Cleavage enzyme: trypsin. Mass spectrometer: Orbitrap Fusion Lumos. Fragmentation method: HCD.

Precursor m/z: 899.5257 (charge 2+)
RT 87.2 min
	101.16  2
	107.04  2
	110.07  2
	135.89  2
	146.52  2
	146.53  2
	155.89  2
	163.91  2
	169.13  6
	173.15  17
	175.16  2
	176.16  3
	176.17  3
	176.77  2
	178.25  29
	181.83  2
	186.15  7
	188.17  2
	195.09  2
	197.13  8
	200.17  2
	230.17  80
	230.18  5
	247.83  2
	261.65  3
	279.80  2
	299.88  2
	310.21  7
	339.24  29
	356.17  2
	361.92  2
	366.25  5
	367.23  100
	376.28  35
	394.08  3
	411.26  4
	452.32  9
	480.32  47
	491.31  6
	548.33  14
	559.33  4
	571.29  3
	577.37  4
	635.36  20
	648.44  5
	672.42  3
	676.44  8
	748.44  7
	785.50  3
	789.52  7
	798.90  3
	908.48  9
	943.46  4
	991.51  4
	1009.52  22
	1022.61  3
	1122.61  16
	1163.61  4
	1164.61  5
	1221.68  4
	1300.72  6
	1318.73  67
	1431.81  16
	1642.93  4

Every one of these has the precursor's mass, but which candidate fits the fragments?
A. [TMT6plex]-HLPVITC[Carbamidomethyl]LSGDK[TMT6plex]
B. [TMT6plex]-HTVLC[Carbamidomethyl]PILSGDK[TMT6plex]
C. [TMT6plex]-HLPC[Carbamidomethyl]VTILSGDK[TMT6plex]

Option A. How many b and y ions does each candidate match? 16 for A, 7 for B and 11 for C.

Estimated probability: 99%
Peak assignments:
| m/z | ion |
|---|---|
| 367.23 | b1 |
| 230.17 | tag ion |
| 1318.73 | y10 |
| 480.32 | b2 |
| 376.28 | y1 |
| 339.24 | a1 |
| 1009.52 | y7 |
| 635.36 | y4 |
| 1431.81 | y11 |
| 1122.61 | y8 |
| 548.33 | y3 |
| 908.48 | y6 |
| 452.32 | a2 |
| 676.44 | b4 |
| 197.13 | internal PV |
| 748.44 | y5 |
| 789.52 | b5 |
| 310.21 | internal LPV |
| 169.13 | internal PV-28 |
| 491.31 | y2 |
| 1300.72 | y10-18 |
| 648.44 | a4 |
| 991.51 | y7-18 |
| 577.37 | b3 |
| 411.26 | internal PVIT |
| 1221.68 | y9 |
| 571.29 | internal PVITC[Carbamidomethyl] |
| 110.07 | imm. H |